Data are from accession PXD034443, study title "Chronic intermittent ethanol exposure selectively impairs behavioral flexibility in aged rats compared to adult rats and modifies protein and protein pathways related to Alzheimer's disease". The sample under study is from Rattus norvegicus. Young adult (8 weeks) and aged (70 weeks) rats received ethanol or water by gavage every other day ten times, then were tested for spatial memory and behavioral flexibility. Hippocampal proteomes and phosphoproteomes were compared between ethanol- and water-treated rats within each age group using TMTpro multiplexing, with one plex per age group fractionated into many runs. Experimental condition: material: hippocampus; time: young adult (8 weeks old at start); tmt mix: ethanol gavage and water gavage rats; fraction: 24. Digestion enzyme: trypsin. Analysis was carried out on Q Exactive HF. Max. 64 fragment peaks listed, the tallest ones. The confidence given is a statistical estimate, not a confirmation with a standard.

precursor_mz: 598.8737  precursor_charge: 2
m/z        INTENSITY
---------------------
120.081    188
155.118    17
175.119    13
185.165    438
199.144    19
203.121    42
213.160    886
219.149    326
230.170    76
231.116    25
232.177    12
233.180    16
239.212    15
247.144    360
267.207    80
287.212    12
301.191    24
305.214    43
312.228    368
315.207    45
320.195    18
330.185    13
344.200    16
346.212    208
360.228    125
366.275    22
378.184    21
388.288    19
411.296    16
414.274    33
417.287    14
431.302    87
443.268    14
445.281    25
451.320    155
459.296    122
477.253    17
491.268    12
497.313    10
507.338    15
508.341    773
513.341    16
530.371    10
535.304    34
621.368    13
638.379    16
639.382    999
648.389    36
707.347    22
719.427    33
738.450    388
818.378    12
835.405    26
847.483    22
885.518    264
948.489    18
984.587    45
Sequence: VLVFVMGK[TMTpro], 99%
Modified residues: a TMTpro tag on K8 | Chemical formula: C51[13C]7H98N10[15N]2O12S | Calculated mass: 1195.7323 Da | Explained intensity: 88% | Backbone bonds with an ion: 6 of 7 | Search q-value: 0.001 | Source protein: Profilin-2 (Pfn2, Q9EPC6) | Protein positions: 109-116 | Order taken from the database: V1-L2
Marked peaks:
120.08: F immonium
185.17: a2
203.12: int VM-28
213.16: b2
219.15: int VF-28
231.12: int VM
247.14: int VF
305.21: tag ion
312.23: b3
346.21: int VFV
360.23: int LVF
378.18: int FVM
431.30: a4
443.27: y5^2+
451.32: y1
459.30: b4
477.25: int VFVM
508.34: y2
621.37: y3-18
639.38: y3
738.45: y4
885.52: y5
984.59: y6